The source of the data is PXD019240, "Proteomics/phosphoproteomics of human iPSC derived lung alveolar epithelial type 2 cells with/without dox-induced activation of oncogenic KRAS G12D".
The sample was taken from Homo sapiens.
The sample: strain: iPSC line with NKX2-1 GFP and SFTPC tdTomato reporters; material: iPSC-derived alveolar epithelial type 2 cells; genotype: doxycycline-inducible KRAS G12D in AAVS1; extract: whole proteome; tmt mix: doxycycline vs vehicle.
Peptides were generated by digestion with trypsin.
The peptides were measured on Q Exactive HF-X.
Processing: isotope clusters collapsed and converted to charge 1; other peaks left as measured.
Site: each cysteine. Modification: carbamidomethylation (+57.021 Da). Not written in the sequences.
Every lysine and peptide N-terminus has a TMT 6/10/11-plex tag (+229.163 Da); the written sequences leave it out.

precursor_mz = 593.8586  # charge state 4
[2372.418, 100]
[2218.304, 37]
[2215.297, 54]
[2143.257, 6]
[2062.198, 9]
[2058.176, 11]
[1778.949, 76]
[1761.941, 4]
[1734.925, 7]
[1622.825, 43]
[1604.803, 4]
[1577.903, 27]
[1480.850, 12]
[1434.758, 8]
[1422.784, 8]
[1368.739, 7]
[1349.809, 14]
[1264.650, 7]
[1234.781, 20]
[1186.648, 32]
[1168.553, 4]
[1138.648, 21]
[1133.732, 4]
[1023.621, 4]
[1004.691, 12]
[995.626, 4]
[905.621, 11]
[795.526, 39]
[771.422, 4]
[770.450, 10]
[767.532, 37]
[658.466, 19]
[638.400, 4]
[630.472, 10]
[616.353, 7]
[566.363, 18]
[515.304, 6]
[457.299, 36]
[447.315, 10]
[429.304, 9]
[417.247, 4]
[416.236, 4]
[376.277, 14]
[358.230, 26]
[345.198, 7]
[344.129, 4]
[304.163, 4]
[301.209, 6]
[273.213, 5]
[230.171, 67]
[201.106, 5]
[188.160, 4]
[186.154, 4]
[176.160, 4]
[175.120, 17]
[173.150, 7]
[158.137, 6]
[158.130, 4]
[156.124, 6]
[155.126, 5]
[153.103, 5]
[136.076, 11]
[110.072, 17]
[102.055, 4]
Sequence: AKHPMDTEVTKAK
ID confidence: 0.99
Lower-ranked matches: -
PTMs: only the fixed ones | Chemical formula: C94[13C]16H186N22[15N]4O28S | Monoisotopic mass: 2371.4069 Da | Matched intensity: 48% | Cleavages seen: 11 of 12 | Protein: AP-2 complex subunit alpha-2 (AP2A2, O94973) | Protein positions: 857-869 | Organism: Homo sapiens | Observed mass: 2371.405 Da | Residues whose order the peaks leave open: T10-K11
Peak identities: 376.277 y1, 447.315 y2, 905.621 y4, 1004.691 y5, 1133.732 y6, 1234.781 y7, 1349.809 y8, 1480.850 y9, 1577.903 y10, 301.209 b1, 658.466 b2, 795.526 b3, 1023.621 b5, 1138.648 b6, 1368.739 b8, 429.304 y2-H2O, 273.213 a1, 630.472 a2, 767.532 a3, 995.626 a5, 2372.418 parent, 344.129 internal-PMD, 102.055 immonium E, 110.072 immonium H, 230.171 whole tag